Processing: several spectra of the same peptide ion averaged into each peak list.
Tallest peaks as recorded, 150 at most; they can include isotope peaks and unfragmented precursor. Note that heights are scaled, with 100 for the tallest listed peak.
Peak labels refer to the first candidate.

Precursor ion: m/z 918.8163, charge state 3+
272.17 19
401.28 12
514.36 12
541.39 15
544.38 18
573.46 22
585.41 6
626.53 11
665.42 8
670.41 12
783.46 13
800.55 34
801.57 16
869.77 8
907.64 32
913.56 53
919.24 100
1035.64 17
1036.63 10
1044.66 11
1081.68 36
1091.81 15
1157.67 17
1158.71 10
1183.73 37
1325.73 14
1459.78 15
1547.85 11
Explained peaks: 541.39 is y11++; 573.46 is b5+; 626.53 is y6+; 670.41 is b6-NH3+; 783.46 is b7-NH3+; 800.55 is b7+; 801.57 is b7+ M+1; 907.64 is y9+; 913.56 is b8+; 1081.68 is y11+; 1091.81 is y21++; 1157.67 is b10+; 1158.71 is b10+ M+1; 1183.73 is y23++; 1459.78 is b13+
Matches:
- KMEAINLIEDSTNITSSGHSLLGPVK (highly likely)
Molecular formula: C118H200N32O41S | Explained intensity: 58% | Order not fixed by the main ion series: K1-E3, A4-I5, N6-L7, E9-D10, S11-N13, I14-T15, G18-S20, L21-K26

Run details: Species of origin: Zea mays. Fragmentation method: HCD. Fragment masses are of low resolution, good to about 0.5 m/z.